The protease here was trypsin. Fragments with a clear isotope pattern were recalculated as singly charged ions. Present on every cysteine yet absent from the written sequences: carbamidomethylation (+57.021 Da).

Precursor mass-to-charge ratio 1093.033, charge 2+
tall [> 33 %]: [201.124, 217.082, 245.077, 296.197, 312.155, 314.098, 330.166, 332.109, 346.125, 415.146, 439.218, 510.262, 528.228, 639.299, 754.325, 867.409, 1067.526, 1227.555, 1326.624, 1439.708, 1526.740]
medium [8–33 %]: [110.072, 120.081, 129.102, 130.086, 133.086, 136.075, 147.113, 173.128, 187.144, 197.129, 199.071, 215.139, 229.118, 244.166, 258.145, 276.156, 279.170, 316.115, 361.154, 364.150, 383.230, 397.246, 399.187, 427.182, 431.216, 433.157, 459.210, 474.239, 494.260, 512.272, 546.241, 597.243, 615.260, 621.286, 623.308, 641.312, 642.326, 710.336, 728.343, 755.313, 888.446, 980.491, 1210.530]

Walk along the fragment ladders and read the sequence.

The precursor's neutral mass is 2184.051 Da, given m/z 1093.033 and charge 2+.

y-ion ladder, read starting at the C-terminus, from H2O plus a proton (19.018):
y1 147.113: +128.095 = K
y2 276.156: +129.043 = E
y3 439.218: +163.062 = Y
y5 639.299: +200.081 = a gap, perhaps A + E
y6 754.325: +115.026 = D
y7 867.409: +113.084 = L/I
y8 980.491: +113.082 = L/I
y9 1067.526: +87.035 = S
y10 1227.555: +160.029 = C(+57.02)
y11 1326.624: +99.069 = V
y12 1439.708: +113.084 = L/I
y13 1526.740: +87.032 = S
Last y -> MH+ (whole peptide): 658.32 = residues not identified by this step

With a proton (1.007) as the starting point, the b ladder from the N-terminus reads:
b2 215.139: +214.132 = a gap, perhaps L/I + T
b3 330.166: +115.027 = D
b4 459.210: +129.044 = E
b5 546.241: +87.031 = S

b 546.241 plus y 1526.740 differs from the neutral mass plus two protons by 113.08 = L/I

Together the steps give [gap 214.132]DESLSLVCSLLD[gap 200.081]YEK, with each open stretch written as its mass. L is written for L/I.

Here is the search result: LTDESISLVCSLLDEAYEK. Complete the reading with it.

- LT: calculated 214.132, observed 214.132
- EA: calculated 200.080, observed 200.081
Peptide mass: 2184.051 Da (calculated).

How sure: firm, 99%
Peak labels:
147.113,y1
276.156,y2
439.218,y3
639.299,y5
754.325,y6
867.409,y7
980.491,y8
1067.526,y9
1227.555,y10
1326.624,y11
1439.708,y12
1526.740,y13
215.139,b2
330.166,b3
459.210,b4
546.241,b5
129.102,y1-H2O
130.086,y1-NH3
258.145,y2-H2O
621.286,y5-H2O
1210.530,y10-NH3
197.129,b2-H2O
312.155,b3-H2O
528.228,b5-H2O
641.312,b6-H2O
728.343,b7-H2O
187.144,a2
431.216,a4
173.128,int SI-CO
199.071,int TD-H2O
201.124,int SI
217.082,int TD
229.118,int LD
245.077,int DE
314.098,int DES-H2O
316.115,int DEA
332.109,int DES
346.125,int TDE
361.154,int CSL
364.150,int EAY
433.157,int TDES
474.239,int CSLL
136.075,imm(Y)